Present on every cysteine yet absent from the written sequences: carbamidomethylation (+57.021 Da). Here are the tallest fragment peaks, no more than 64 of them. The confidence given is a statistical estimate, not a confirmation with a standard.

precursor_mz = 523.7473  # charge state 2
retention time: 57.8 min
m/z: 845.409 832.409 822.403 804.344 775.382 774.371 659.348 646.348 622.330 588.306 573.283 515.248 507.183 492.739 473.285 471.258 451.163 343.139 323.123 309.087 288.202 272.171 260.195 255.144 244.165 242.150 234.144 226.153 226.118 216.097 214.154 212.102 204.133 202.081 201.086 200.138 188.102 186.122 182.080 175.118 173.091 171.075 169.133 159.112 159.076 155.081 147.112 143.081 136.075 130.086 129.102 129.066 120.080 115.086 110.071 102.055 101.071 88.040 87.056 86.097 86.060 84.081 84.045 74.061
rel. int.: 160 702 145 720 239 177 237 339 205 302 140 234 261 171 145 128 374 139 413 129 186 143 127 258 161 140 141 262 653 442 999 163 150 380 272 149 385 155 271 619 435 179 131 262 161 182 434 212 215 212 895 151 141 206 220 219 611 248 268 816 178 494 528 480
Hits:
1. SNADAN[Deamidated]GLGAR	strong, 85%
2. something unlisted	very weak, 15%
Mods: deamidation on N6
Chemical formula: C40H67N15O18
Mass error: +1.1 ppm
Intensity explained: 17%
Backbone bonds with an ion: 6 of 10
Order not shown by the fragments: S1-N2, G7-A10
Peaks accounted for:
- 86.097: imm. L/I
- 87.056: imm. N
- 88.040: imm. D
- 175.118: y1
- 202.081: b2
- 473.285: y5
- 588.306: y6
- 659.348: y7
- 774.371: y8
- 845.409: y9

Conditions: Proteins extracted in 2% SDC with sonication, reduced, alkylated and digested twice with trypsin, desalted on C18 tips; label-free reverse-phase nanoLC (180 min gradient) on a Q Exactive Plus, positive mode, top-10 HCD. Experimental condition: organism: Synechococcus; treatment: cyanophage infection. Proteins were proteolysed with trypsin. Peptide fragmentation: HCD.